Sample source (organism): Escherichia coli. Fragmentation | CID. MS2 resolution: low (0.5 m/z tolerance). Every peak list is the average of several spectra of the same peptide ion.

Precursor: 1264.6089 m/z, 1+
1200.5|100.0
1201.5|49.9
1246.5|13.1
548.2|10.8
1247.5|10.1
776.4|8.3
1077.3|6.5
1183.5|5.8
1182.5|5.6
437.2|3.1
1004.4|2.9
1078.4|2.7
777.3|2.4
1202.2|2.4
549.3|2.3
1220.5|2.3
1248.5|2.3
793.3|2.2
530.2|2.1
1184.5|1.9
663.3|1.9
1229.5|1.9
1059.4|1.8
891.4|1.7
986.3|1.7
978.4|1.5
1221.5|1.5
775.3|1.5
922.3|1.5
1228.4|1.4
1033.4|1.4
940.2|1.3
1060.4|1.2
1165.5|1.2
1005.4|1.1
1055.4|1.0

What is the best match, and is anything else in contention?
IM[Oxidation]IDLDGTENK - 99%

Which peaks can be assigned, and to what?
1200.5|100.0 unknown
1201.5|49.9 unknown
1246.5|13.1 p-H2O
548.2|10.8 y5
1247.5|10.1 unknown
776.4|8.3 y7
1077.3|6.5 unknown
1183.5|5.8 unknown
1182.5|5.6 unknown
437.2|3.1 unknown
1004.4|2.9 unknown
1078.4|2.7 unknown
777.3|2.4 y7 isotope
1202.2|2.4 unknown
549.3|2.3 y5 isotope
1220.5|2.3 unknown
1248.5|2.3 unknown
793.3|2.2 unknown
530.2|2.1 unknown
1184.5|1.9 unknown
663.3|1.9 unknown
1229.5|1.9 unknown
1059.4|1.8 unknown
891.4|1.7 unknown
986.3|1.7 unknown
978.4|1.5 unknown
1221.5|1.5 unknown
775.3|1.5 unknown
922.3|1.5 unknown
1228.4|1.4 unknown
1033.4|1.4 unknown
940.2|1.3 unknown
1060.4|1.2 unknown
1165.5|1.2 unknown
1005.4|1.1 unknown
1055.4|1.0 unknown